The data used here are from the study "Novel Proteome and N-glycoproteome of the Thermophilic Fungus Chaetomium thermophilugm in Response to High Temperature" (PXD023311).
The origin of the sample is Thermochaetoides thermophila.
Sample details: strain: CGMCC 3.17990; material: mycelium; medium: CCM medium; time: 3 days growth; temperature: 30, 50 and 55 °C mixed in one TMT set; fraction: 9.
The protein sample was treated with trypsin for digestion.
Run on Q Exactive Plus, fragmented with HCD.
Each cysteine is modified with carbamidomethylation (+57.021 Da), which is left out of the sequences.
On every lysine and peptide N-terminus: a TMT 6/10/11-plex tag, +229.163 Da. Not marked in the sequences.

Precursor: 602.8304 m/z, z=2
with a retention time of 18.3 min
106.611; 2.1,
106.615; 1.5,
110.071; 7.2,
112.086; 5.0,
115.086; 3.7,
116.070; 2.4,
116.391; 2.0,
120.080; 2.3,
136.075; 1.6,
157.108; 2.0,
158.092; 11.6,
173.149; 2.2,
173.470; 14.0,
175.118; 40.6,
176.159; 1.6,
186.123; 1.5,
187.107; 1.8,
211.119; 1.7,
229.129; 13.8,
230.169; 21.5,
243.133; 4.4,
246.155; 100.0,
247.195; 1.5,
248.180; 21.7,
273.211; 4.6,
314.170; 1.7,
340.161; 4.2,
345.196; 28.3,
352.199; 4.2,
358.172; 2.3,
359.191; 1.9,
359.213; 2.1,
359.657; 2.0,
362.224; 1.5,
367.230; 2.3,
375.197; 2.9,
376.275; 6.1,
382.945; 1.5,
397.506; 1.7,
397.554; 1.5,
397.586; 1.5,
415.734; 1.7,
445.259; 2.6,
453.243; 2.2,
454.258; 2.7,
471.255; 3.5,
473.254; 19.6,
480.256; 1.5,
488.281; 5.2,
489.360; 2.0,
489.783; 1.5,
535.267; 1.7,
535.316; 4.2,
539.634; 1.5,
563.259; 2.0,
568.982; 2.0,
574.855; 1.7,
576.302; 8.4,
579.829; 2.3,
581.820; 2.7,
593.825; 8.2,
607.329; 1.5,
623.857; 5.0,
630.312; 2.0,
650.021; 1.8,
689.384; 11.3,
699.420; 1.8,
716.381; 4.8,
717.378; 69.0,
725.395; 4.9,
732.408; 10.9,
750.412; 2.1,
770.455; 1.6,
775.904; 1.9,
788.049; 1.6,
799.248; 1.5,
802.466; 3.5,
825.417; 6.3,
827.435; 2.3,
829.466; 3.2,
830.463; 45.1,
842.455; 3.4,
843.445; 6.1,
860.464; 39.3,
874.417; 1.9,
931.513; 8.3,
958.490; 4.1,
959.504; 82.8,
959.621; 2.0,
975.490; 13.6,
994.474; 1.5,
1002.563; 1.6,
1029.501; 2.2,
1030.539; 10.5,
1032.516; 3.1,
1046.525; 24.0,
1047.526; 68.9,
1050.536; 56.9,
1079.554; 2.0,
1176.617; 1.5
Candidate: DQMILEAR
Chance of being right: 99%
Mods: only the fixed ones; Chemical formula: C48[13C]4H90N13[15N]O16S; Precursor mass error: -1.8 ppm; Bond coverage: 6 of 7; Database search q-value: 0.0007; Species: Chaetomium thermophilum
Ion assignments:
246.155 → y2
959.504 → b6
717.378 → b4
830.463 → b5
175.118 → y1
860.464 → y7
345.196 → b1
230.169 → intact tag
473.254 → b2
229.129 → y2-NH3
158.092 → y1-NH3
689.384 → a4
732.408 → y6
1030.539 → b7
576.302 → a3
931.513 → a6
593.825 → prec-H2O²⁺
843.445 → y7-NH3
488.281 → y4
112.086 → imm R-NH3
243.133 → int(LE)
802.466 → a5
471.255 → y4-NH3
842.455 → y7-H2O
375.197 → y3
445.259 → a2
358.172 → y3-NH3
157.108 → y1-H2O
314.170 → int(LEA)